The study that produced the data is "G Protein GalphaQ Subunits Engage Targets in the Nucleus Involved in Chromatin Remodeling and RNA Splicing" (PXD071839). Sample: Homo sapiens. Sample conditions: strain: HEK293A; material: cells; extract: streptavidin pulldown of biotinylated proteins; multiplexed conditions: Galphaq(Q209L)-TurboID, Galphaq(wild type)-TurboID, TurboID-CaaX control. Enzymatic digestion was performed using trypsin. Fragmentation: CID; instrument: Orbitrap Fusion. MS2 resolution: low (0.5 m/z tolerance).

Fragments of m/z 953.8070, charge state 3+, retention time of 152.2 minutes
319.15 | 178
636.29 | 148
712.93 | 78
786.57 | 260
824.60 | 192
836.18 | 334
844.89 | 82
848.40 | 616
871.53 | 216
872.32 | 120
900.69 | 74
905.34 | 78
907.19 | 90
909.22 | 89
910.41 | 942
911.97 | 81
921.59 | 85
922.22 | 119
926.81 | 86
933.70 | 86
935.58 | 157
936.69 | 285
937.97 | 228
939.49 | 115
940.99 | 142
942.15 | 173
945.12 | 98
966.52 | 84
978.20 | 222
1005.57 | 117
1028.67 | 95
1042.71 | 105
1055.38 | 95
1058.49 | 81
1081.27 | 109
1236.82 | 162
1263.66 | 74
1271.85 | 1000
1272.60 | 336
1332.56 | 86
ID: (tmtpro)-LEESLEYQQFVANVEEEEAWI [0.60]
Measured neutral mass: 2858.399 Da
Marked peaks: y7 905.34, b6 1005.57, b9²⁺ 712.93, b10²⁺ 786.57, b11²⁺ 836.18, b12²⁺ 871.53, b14²⁺ 978.20, b15²⁺ 1042.71, b19²⁺ 1271.85